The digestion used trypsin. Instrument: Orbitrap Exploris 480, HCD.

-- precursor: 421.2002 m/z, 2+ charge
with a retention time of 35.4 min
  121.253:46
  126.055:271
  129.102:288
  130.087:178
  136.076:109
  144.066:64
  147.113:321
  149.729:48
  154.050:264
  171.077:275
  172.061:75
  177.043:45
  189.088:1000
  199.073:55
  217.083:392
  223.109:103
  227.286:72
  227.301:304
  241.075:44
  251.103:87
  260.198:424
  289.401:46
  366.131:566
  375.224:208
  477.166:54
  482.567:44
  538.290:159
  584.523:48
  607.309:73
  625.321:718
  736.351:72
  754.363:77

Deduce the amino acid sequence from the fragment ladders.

Precursor (2+) at m/z 421.2002: neutral mass 840.386 Da.

y series from the C-terminal end, starting value H2O + H+ (19.018):
y1 147.113: +128.095 = K
y2 260.198: +113.085 = L/I
y3 375.224: +115.026 = D
y4 538.290: +163.066 = Y
y5 625.321: +87.031 = S
y6 754.363: +129.042 = E
Spacing between the final y ion and MH+: 87.03 = S

The assignment is SESYDLK, and calculation gives its mass as 840.387 Da. The masses do not tell L from I, so that choice is not read from the ladders.

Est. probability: 99%
Annotation: {"147.113": "y1", "260.198": "y2", "375.224": "y3", "538.290": "y4", "625.321": "y5", "754.363": "y6", "217.083": "b2", "129.102": "y1-H2O", "130.087": "y1-NH3", "607.309": "y5-H2O", "736.351": "y6-H2O", "199.073": "b2-H2O", "189.088": "a2", "223.109": "internal SY-CO", "251.103": "internal SY", "366.131": "internal SYD", "136.076": "Imm-Y"}